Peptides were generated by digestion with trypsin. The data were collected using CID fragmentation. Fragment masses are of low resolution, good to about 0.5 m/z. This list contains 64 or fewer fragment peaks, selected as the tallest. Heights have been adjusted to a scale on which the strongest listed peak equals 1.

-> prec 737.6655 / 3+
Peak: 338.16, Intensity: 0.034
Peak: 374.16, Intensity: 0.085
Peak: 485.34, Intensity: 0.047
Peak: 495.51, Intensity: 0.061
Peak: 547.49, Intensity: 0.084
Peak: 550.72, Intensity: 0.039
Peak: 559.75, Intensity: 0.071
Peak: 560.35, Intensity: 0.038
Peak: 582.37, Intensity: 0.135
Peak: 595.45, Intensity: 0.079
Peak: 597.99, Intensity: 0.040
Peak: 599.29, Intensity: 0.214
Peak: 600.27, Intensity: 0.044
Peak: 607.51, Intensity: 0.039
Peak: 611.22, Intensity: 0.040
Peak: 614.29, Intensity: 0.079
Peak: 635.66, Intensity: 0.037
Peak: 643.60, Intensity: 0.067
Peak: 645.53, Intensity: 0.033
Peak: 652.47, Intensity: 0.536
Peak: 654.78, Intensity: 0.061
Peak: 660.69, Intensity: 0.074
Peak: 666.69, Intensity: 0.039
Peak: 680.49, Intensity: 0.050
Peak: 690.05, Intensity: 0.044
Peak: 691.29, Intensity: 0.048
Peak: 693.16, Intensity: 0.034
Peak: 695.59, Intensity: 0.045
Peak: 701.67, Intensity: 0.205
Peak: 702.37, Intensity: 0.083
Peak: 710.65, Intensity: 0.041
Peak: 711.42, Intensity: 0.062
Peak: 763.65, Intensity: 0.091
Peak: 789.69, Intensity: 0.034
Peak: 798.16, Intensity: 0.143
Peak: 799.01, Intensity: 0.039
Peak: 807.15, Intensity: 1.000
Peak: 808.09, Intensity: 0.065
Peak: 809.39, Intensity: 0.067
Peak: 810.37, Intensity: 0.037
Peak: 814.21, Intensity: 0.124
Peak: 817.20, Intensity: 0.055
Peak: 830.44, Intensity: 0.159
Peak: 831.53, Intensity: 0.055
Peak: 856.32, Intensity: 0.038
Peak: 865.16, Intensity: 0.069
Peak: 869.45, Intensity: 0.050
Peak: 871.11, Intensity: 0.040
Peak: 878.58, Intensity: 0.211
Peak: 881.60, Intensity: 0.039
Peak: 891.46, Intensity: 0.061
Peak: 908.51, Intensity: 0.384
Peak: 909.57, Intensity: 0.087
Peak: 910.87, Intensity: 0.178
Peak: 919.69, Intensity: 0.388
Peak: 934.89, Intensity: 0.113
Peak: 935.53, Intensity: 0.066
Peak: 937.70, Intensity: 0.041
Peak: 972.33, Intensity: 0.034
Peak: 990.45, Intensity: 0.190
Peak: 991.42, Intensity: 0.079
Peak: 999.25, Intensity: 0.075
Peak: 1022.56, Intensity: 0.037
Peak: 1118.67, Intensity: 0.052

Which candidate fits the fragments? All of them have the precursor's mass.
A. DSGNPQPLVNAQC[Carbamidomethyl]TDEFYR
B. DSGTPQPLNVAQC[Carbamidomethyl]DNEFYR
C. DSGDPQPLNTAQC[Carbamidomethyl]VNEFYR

Candidate A, DSGNPQPLVNAQC[Carbamidomethyl]TDEFYR.

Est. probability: 99%
Peaks accounted for:
ion	m/z
y2+	338.16
y3+	485.34
y4+	614.29
y6+	830.44
y7+	990.45
y9++	595.45
y10++	652.47
y11++	701.67
y13++	807.15
y14++	871.11
y15++	919.69
b4+	374.16
b6+	599.29
b8+	809.39
b9+	908.51
b10+	1022.56
b11++	547.49
b9-NH3+	891.46
b6+ isotope	600.27
b8+ isotope	810.37
y6+ isotope	831.53
b9+ isotope	909.57
y7+ isotope	991.42